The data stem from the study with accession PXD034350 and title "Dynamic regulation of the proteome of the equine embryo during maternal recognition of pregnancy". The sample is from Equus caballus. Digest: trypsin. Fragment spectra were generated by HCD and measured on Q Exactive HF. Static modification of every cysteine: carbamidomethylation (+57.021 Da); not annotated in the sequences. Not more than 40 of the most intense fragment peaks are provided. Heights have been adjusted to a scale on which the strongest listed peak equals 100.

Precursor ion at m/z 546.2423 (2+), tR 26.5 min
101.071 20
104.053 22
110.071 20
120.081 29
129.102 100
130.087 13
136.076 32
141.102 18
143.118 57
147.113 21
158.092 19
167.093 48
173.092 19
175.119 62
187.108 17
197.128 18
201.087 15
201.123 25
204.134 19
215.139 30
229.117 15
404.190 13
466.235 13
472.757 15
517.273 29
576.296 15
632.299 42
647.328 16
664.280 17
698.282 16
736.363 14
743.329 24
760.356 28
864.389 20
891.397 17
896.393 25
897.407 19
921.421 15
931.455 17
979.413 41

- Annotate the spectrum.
  175.119 is y1 +R | 404.190 is y3 +ND | 517.273 is y4 +L | 632.299 is y5 +D | 760.356 is y6 +Q | 891.397 is y7 +M | 201.087 is b2 +EA | 158.092 is y1-NH3 | 743.329 is y6-NH3 | 173.092 is a2 | 101.071 is imm(Q) | 104.053 is imm(M)

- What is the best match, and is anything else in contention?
  EAMQDLNDR
Probability: 99%
Lower-ranked matches: none

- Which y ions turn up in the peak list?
  y1, y3, y4, y5, y6 and y7.

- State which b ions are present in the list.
  b2.